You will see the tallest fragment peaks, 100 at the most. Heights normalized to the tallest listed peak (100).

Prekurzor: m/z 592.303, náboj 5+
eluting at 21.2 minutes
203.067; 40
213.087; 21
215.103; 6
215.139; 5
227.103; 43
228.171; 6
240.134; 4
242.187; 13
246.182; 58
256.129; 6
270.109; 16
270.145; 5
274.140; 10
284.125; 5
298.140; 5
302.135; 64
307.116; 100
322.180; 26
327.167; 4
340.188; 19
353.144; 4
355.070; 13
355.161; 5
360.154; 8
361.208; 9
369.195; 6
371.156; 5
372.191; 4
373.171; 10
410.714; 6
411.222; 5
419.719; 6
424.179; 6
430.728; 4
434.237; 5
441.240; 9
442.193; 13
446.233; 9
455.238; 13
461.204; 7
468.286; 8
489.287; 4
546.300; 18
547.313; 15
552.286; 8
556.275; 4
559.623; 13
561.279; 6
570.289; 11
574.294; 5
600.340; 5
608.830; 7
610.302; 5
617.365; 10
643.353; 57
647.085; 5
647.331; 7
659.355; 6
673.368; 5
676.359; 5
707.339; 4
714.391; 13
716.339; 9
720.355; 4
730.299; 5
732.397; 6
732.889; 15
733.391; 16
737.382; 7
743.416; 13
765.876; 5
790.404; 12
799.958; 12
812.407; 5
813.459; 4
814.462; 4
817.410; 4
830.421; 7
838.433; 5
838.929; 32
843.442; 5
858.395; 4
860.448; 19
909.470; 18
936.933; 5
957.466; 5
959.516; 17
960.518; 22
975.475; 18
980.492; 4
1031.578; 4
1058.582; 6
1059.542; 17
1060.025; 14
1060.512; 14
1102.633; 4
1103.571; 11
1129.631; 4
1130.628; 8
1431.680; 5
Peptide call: SDVAPEIKPGDTAPDFTLKDQDQKDVK
Probability: 0.99
Modifications: none | Chemical formula: C128H205N33O47 | Intensity explained: 41% | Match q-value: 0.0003 | Protein match: Peroxiredoxin (bcp2, A0A0K2GIB3) | Protein positions: 2-28 | Organism: Nitrospira moscoviensis | Observed mass: 2956.479 Da | Order not fixed by the main ion series: S1-D2, P5-A13, Q23-K24, V26-K27
Peak identities: 203.067 is b2 | 228.171 is y2-H2O | 246.182 is y2 | 270.109 is int. PGD | 270.145 is int. TAP | 274.140 is a3 | 284.125 is b3-H2O | 298.140 is int. APE | 302.135 is b3 | 340.188 is int. PEI | 355.161 is b4-H2O | 360.154 is int. PDF | 361.208 is y3 | 371.156 is int. PGDT | 372.191 is int. KDQ | 373.171 is b4 | 411.222 is int. APEI | 430.728 is y7++ | 442.193 is int. PGDTA | 461.204 is int. PDFT | 468.286 is int. PEIK | 552.286 is y9++ | 559.623 is y14+++ | 600.340 is y5-NH3 | 608.830 is y10++ | 617.365 is y5 | 659.355 is y11++ | 732.397 is y6 | 732.889 is y12++ | 733.391 is y12++ 13C | 790.404 is y13++ | 830.421 is y14-NH3++ | 838.929 is y14++ | 860.448 is y7 | 975.475 is y8 | 1103.571 is y9
Looks chimeric with: SSLSSRIEVVAPGVNTR, 3+, precursor 591.33. Ions: 546.300 is y5 | 643.353 is y6 | 714.391 is y7 | 813.459 is y8 | 959.516 is b9 | 1058.582 is b10

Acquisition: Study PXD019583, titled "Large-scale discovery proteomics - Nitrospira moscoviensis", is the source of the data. Sample: Nitrospira moscoviensis. Sample details: strain: M-1; genome: NZ_CP011801.1; material: cells; medium: NOB mineral salts medium with nitrite; setting: membrane bioreactor, steady state; extract: membrane protein fraction (DDM solubilised). The enzyme used for digestion was trypsin. Data acquired on Q Exactive.